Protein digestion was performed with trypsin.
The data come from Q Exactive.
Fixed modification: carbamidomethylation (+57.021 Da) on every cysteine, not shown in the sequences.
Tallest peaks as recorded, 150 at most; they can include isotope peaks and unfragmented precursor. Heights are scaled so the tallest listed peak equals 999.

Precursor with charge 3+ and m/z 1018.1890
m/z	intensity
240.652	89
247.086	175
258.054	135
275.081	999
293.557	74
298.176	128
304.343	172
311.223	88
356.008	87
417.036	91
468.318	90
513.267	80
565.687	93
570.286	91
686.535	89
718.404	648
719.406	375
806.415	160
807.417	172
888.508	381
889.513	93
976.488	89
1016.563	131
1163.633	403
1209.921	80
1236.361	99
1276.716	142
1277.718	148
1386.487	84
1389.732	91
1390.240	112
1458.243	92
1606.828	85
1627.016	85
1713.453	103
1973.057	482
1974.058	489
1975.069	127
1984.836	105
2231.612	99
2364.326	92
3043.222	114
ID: NCPVTSNAVHPGIVNTDLFQGLPWFLR, probability 90%
Modified residues: only the fixed ones
Elemental formula: C139H210N38O38S
Calculated mass: 3051.5389 Da
Precursor error: +2.1 ppm
Share of listed intensity explained: 69%
Cleavages seen: 8 of 26
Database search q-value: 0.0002
Neutral mass: 3051.545 Da
Fragment matches:
- b2, 275.081
- y5, 718.404
- y17 iso1, 1974.058
- y17, 1973.057
- y9, 1163.633
- y7, 888.508
- y5 iso1, 719.406
- a2, 247.086
- y10 iso1, 1277.718
- y10, 1276.716
- b2-NH3, 258.054
- y8, 1016.563
- internal-PVT, 298.176
- y17 iso2, 1975.069
- y25 2+ iso1, 1390.240
- y7 iso1, 889.513
- y25 2+, 1389.732
- internal-PVTSNA, 570.286
- y13, 1606.828